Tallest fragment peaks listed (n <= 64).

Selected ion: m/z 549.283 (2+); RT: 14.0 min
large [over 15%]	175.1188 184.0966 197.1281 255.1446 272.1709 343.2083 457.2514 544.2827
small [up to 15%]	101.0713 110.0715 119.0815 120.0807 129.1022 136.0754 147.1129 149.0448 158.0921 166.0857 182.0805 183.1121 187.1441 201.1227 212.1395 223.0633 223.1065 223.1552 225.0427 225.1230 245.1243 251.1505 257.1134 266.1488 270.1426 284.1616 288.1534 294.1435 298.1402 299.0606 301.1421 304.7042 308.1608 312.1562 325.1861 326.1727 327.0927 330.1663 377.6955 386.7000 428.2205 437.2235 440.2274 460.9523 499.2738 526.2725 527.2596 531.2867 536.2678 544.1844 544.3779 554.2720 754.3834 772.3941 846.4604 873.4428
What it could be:
- (pyro)-QLTK(succ)SNAPR, probability 99%
Calculated monoisotopic mass: 1096.5513 Da
Explained intensity: 59%
Backbone bonds with an ion: 7 of 8
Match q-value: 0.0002
Organism: Mus musculus
Observed mass: 1096.551 Da
Order not shown by the fragments: Q1-L2
Fragment matches: 101.0713: imm(Q), 158.0921: y_1-NH3, 175.1188: y_1, 197.1281: a_2, 225.1230: b_2, 255.1446: y_2-NH3, 272.1709: y_2, 308.1608: b_3-H2O, 312.1562: b_5-H2O++, 326.1727: b_3, 330.1663: internal TK(succ), 343.2083: y_3, 377.6955: y_6-H2O++, 386.7000: y_6++, 428.2205: y_7-H2O++, 437.2235: y_7++, 440.2274: y_4-NH3, 457.2514: y_4, 526.2725: y_5-H2O, 527.2596: y_5-NH3, 536.2678: b_4-H2O, 544.2827: y_5, 754.3834: y_6-H2O, 772.3941: y_6, 873.4428: y_7

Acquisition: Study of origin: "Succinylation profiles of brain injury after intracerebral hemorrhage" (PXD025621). Organism: Mus musculus. Sample conditions: strain: C57BL/6; material: brain tissue; treatment: sham (saline injection); time: 3 days after surgery; extract: succinyllysine-enriched peptides. Enzymatic digestion was performed using trypsin. Spectra were acquired by HCD fragmentation; the instrument was Q Exactive HF.